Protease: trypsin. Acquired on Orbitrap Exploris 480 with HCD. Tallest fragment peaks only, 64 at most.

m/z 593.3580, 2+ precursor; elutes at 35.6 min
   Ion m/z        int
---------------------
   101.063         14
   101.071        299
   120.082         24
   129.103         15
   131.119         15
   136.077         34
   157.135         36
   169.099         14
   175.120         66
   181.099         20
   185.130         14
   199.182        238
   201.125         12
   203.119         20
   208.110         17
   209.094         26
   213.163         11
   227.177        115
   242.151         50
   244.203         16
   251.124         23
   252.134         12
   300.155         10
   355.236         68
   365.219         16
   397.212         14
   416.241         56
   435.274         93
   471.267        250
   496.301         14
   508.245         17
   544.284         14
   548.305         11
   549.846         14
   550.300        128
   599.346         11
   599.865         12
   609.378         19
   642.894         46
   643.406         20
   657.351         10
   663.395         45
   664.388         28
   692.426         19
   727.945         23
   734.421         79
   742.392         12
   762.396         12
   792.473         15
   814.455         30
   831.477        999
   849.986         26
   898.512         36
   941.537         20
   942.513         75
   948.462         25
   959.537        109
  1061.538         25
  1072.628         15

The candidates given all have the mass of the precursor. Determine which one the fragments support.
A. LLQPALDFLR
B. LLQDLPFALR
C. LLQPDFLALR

A: LLQPALDFLR.

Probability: 99%
Labelled peaks:
ion	m/z
y1	175.12
y3	435.27
y4	550.30
y5	663.40
y6	734.42
y7	831.48
y7++	416.24
y8	959.54
y9	1072.63
b2	227.18
b3	355.24
b8	898.51
y7-NH3	814.46
y8-H2O	941.54
y8-NH3	942.51
y8-H2O++	471.27
a2	199.18
int AL-CO	157.14
int PA	169.10
int AL	185.13
int LQ	242.15
int ALD	300.16
int PALD	397.21
Imm-Q	101.07
Imm-F	120.08